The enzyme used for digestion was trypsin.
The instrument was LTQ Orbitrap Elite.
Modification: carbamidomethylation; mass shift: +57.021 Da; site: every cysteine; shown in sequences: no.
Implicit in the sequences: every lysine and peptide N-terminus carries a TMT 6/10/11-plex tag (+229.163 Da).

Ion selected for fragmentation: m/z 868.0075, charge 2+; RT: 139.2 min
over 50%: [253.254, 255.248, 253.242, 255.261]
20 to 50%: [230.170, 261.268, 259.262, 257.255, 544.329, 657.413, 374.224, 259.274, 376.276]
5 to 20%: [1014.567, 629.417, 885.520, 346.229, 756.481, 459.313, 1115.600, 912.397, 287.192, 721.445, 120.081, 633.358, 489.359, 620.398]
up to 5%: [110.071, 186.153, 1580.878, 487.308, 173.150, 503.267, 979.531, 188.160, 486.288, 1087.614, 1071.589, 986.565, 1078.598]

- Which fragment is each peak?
  - y1, 376.276
- y2, 489.359
- y3, 620.398
- y4, 721.445
- y6, 979.531
- y7, 1078.598
- b1, 287.192
- b2, 374.224
- b3, 487.308
- b4, 544.329
- b5, 657.413
- b6, 756.481
- b7, 885.520
- b8, 1014.567
- a2, 346.229
- a3, 459.313
- a5, 629.417
- a8, 986.565
- intact tag, 230.170

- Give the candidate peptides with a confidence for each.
  GSIGLVEETMIK
Estimated confidence: 99%

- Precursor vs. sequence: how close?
  Calculation gives m/z 868.0074, hence an error of +0.1 ppm.

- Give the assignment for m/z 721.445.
  The annotation at m/z 721.445 is y4, which stands for the last 4 residues (TMIK), charge 1+.

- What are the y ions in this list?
  y1, y2, y3, y4, y6 and y7.

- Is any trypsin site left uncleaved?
  No, none.